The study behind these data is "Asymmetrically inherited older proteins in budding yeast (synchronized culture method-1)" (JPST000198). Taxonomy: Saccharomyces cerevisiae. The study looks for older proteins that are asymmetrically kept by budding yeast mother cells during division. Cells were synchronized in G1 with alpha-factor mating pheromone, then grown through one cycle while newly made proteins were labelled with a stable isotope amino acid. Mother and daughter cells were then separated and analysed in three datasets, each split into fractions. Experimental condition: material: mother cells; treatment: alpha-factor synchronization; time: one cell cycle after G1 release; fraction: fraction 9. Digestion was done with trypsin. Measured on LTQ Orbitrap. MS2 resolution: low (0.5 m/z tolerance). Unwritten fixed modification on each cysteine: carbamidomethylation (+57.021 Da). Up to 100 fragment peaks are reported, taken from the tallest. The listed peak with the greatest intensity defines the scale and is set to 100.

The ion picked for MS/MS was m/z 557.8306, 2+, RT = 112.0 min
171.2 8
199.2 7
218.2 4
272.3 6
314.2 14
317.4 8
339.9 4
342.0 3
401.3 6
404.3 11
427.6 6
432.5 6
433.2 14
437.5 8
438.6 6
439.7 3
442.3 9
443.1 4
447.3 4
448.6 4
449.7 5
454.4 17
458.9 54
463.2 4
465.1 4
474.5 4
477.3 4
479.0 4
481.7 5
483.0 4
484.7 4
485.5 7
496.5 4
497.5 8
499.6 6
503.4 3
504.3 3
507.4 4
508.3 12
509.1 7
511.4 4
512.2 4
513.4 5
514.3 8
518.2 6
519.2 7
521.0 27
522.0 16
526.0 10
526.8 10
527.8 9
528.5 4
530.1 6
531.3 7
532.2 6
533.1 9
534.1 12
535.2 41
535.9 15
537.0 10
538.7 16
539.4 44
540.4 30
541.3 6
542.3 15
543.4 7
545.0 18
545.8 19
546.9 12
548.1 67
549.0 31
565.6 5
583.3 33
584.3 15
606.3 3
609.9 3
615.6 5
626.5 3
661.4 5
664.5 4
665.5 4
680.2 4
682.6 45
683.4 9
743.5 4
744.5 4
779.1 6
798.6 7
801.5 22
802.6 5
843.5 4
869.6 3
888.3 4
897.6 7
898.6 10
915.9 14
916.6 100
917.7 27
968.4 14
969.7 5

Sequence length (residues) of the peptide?
10 amino acid residues.

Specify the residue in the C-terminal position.
Residue: lysine (K).

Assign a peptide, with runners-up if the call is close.
VVDLVRQASK
Estimated confidence: probable, 95%

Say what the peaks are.
- y4, 433.2
- y7, 801.5
- y8, 916.6
- y8^2+, 458.9
- b2, 199.2
- b3, 314.2
- b6, 682.6
- b9, 968.4
- y8-18, 898.6
- b6-18, 664.5
- a2, 171.2
- b5-18 or y9^2+, 508.3
- b6 13C, 683.4
- y7 13C, 802.6
- y8 13C, 917.7

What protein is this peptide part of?
Aconitate hydratase, mitochondrial (ACO2, A6ZQD8), residues 396 to 405.

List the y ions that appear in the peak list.
y4, y7 and y8.